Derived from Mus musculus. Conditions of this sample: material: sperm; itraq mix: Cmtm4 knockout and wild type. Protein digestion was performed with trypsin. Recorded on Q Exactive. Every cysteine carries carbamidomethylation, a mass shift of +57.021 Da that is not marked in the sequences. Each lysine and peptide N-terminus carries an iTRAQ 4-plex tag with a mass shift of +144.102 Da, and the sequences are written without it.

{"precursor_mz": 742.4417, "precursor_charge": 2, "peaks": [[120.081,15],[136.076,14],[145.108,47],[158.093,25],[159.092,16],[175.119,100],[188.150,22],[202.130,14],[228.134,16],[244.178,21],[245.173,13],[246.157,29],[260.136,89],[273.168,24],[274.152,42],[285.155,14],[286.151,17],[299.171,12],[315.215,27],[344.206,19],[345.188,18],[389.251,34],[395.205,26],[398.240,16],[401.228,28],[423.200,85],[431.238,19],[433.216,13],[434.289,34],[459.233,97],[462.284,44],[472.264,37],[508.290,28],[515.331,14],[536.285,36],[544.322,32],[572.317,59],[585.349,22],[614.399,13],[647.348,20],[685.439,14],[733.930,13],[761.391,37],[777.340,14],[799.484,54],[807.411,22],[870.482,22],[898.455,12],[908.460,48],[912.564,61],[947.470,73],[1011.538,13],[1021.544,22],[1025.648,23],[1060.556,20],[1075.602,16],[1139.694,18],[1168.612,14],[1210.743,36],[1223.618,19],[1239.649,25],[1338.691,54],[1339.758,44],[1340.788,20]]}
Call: EANLLNAVIVQR
Est. probability: 0.99
PTMs: only the fixed ones; Chemical formula: C62[13C]3H114N19[15N]O19; Precursor mass error: +3.3 ppm; Matched intensity: 39%; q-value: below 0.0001; Source protein: NSFL1 cofactor p47 (Nsfl1c, Q9CZ44); Location: 357-368
Marked peaks: whole tag 145.108, y(1)-NH3 158.093, y(1) 175.119, a(1) 246.157, b(1) 274.152, int(NAV) 285.155, y(2)-NH3 286.151, int(ANL) 299.171, b(2) 345.188, int(LNAV) 398.240, a(3) 431.238, b(3) 459.233, y(4) 515.331, a(4) 544.322, b(4) 572.317, y(5) 614.399, y(6) 685.439, parent-NH3 2+ 733.930, y(7) 799.484, b(7) 870.482, y(8) 912.564, y(9) 1025.648, y(10) 1139.694